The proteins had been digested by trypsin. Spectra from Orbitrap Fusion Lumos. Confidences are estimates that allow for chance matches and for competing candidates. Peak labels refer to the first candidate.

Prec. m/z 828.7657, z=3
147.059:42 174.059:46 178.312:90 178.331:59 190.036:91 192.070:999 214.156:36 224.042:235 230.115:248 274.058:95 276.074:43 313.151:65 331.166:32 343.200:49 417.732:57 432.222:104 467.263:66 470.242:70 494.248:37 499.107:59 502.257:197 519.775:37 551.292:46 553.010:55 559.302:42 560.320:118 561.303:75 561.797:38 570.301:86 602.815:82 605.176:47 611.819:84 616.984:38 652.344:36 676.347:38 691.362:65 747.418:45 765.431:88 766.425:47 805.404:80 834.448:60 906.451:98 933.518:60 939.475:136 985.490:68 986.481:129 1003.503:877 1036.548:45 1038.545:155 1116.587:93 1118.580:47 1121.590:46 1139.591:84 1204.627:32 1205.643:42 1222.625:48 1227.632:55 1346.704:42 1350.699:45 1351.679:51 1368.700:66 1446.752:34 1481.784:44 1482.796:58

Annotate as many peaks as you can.
432.222  y(5)
560.320  y(6) +K
691.362  y(7) +M
805.404  y(8) +N
906.451  y(9) +T
1003.503  y(10) +P
502.257  y(10)++
1116.587  y(11) +L
1446.752  y(14) +TTQ
230.115  b(2) +TQ
343.200  b(3) +L
551.292  b(5) +AH
652.344  b(6) +T
765.431  b(7) +L
939.475  b(8) +C(pam)
470.242  b(8)++
1038.545  b(9) +V
519.775  b(9)++
1139.591  b(10) +T
570.301  b(10)++
1368.700  b(12) +TQ
1481.784  b(13) +L
985.490  y(10)-H2O
986.481  y(10)-NH3
1227.632  y(12)-NH3
747.418  b(7)-H2O
1121.590  b(10)-H2O
1222.625  b(11)-H2O
611.819  b(11)-H2O++
1350.699  b(12)-H2O
1351.679  b(12)-NH3
676.347  b(12)-NH3++
313.151  PTN internal
331.166  TTQ internal
1482.796  b(13) iso1

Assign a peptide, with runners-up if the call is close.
{"TQLAHTLC(pam)VTTQLPTNMKGGNGK": "99%"}

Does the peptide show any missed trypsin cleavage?
1, after K18.

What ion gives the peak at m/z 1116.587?
The ion y(11) accounts for m/z 1116.587: the last 11 residues (LPTNMKGGNGK), charge 1+.

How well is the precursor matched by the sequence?
Computed m/z 828.7614, giving +5.2 ppm error.